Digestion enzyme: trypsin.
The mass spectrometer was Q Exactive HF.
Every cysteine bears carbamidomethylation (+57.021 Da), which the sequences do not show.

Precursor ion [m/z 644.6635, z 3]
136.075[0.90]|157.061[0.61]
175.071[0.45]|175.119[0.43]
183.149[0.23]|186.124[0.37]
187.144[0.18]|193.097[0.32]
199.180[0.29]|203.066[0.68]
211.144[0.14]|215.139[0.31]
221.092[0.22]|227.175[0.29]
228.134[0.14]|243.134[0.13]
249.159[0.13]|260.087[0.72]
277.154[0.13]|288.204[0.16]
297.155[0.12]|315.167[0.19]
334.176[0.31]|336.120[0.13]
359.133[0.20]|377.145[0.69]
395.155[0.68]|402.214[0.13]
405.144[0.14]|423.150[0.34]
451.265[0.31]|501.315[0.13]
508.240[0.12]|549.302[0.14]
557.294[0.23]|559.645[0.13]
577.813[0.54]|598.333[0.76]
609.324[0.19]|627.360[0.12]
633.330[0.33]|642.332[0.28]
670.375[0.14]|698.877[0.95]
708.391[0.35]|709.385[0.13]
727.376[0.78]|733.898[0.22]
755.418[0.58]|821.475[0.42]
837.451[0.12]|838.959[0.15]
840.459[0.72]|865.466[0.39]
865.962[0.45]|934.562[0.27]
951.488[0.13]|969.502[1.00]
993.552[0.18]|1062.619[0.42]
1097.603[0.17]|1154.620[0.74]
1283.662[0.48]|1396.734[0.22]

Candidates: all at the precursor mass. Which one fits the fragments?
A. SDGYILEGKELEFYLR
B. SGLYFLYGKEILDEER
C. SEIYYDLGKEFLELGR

It's A: SDGYILEGKELEFYLR. Count of matched b and y ions: 20 for A, 1 for B and 1 for C.

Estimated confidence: high
Peak annotations: y(1) (175.12), y(2) (288.20), y(3) (451.27), y(4) (598.33), y(5) (727.38), y(6) (840.46), y(7) (969.50), y(8) (1097.60), y(8)^2 (549.30), y(9) (1154.62), y(9)^2 (577.81), y(10) (1283.66), y(10)^2 (642.33), y(11) (1396.73), y(11)^2 (698.88), y(12)^2 (755.42), y(14)^2 (865.47), b(2) (203.07), b(3) (260.09), b(4) (423.15), y(7)-H2O (951.49), y(10)-H2O^2 (633.33), b(4)-H2O (405.14), a(2) (175.07), a(4) (395.16), GK internal (186.12), GY-CO internal (193.10), IL-CO internal (199.18), LE-CO internal (215.14), GY internal (221.09), IL internal (227.18), LE internal (243.13), YI-CO internal (249.16), YI internal (277.15), EGK-H2O internal (297.16), EGK internal (315.17), GYI internal (334.18), DGY internal (336.12), Y immonium (136.08), y(14)^2 iso1 (865.96)